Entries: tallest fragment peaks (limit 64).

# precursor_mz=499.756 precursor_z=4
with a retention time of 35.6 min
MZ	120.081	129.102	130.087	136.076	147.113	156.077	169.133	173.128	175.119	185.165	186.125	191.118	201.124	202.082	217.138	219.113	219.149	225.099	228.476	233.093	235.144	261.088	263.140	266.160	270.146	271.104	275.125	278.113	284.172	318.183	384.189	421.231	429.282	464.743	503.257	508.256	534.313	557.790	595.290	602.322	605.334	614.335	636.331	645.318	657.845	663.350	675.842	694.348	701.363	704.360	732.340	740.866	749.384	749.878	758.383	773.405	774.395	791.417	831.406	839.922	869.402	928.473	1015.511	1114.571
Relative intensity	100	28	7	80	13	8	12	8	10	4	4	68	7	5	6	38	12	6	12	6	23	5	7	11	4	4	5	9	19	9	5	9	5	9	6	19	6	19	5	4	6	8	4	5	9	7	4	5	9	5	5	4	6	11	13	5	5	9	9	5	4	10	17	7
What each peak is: 147.11 [y1], 284.17 [y2], 421.23 [y3], 534.31 [y4], 663.35 [y5], 791.42 [y6], 928.47 [y7], 464.74 [y7^2], 1015.51 [y8], 508.26 [y8^2], 1114.57 [y9], 557.79 [y9^2], 614.34 [y10^2], 657.85 [y11^2], 701.36 [y12^2], 758.38 [y13^2], 839.92 [y14^2], 219.11 [b2], 318.18 [b3], 595.29 [b5], 129.10 [y1-H2O], 130.09 [y1-NH3], 266.16 [y2-H2O], 773.41 [y6-H2O], 774.40 [y6-NH3], 605.33 [y10-H2O^2], 749.38 [y13-H2O^2], 749.88 [y13-NH3^2], 831.41 [y14-NH3^2], 191.12 [a2], 173.13 [SL-CO internal], 201.12 [SL internal], 202.08 [NS internal], 225.10 [SH internal], 235.14 [VY-CO internal], 263.14 [VY internal], 275.13 [HH internal], 278.11 [YN internal], 120.08 [imm(F)], 136.08 [imm(Y)]
Hits:
1. AFVYNSSLVSHQEIHHK, probability 99%
Modifications: none
Monoisotopic mass: 1994.9963 Da
Backbone bonds with an ion: 15 of 16
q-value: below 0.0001
Protein match: Zinc finger and SCAN domain-containing protein 12 (ZSCAN12, O43309)
Position in protein: 422-438
Organism: Homo sapiens
Observed mass: 1994.995 Da
Residues the ladder does not order: A1-F2

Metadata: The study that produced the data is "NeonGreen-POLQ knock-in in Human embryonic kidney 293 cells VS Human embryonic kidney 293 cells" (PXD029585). Sampled organism(s): Homo sapiens. Digest: trypsin. Spectra were acquired by HCD fragmentation; the instrument was Orbitrap Exploris 480.